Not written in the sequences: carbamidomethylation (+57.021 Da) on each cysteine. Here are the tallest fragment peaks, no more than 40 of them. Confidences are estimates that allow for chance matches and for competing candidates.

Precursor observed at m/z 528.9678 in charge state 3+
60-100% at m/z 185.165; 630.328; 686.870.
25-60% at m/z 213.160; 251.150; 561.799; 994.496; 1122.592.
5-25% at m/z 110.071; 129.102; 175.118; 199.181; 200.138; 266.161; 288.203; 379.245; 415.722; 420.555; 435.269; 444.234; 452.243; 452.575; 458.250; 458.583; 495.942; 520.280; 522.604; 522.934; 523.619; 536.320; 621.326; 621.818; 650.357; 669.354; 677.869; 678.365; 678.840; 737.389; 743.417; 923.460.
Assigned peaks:
175.118,y1
288.203,y2
435.269,y3
536.320,y4
650.357,y5
737.389,y6
923.460,y8
994.496,y9
1122.592,y10
561.799,y10++
630.328,y11++
420.555,y11+++
686.870,y12++
458.250,y12+++
743.417,y13++
495.942,y13+++
213.160,b2
621.326,y11-H2O++
621.818,y11-NH3++
677.869,y12-H2O++
678.365,y12-NH3++
185.165,a2
200.138,int KA
251.150,int LH
266.161,int HK
379.245,int LHK
110.071,Imm-H
458.583,y12+++ isotope
Best match: VLLHKAGESNTFIR
Conf.: firm
Mods: none
Chemical formula: C71H117N21O20
Calculated mass: 1583.8784 Da
Precursor mass error: +2.0 ppm
Intensity explained: 83%
Bonds covered: 12 of 13
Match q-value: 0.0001
Measured neutral mass: 1583.882 Da
Order not shown by the fragments: G7-E8

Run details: Mass spectrometer: Orbitrap Fusion ETD. Fragmentation method: HCD. The peptides are synthetic standards.